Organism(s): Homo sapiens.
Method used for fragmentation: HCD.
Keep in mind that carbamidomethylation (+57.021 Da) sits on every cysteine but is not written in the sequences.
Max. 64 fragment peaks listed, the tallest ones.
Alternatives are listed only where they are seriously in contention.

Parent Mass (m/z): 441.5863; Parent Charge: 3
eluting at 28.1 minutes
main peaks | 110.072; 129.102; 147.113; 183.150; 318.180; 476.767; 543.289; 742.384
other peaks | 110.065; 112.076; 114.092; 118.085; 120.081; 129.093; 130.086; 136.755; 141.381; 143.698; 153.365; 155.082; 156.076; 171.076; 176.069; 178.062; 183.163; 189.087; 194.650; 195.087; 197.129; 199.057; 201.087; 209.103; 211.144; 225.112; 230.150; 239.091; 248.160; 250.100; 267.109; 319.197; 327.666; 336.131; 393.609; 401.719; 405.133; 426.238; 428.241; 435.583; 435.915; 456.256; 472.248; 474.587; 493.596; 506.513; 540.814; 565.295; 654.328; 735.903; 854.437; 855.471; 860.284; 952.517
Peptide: EIKPLAQSHATK
Assignment confidence: 99%
Modified residues: none | Mass error: +1.3 ppm | Bond coverage: 9 of 11 | Protein: Myoglobin (MB, P02144) | Taxon: Homo sapiens
Matched peaks:
  147.113 y1 +K
  248.160 y2 +T
  319.197 y3 +A
  456.256 y4 +H
  543.289 y5 +S
  742.384 y7 +AQ
  855.471 y8 +L
  428.241 y8^2
  952.517 y9 +P
  476.767 y9^2
  318.180 y9^3
  540.814 y10^2 +K
  129.102 y1-18
  130.086 y1-17
  230.150 y2-18
  654.328 y6-17
  327.666 y6-17^2
  435.583 precursor-18^3
  435.915 precursor-17^3
  110.072 immonium H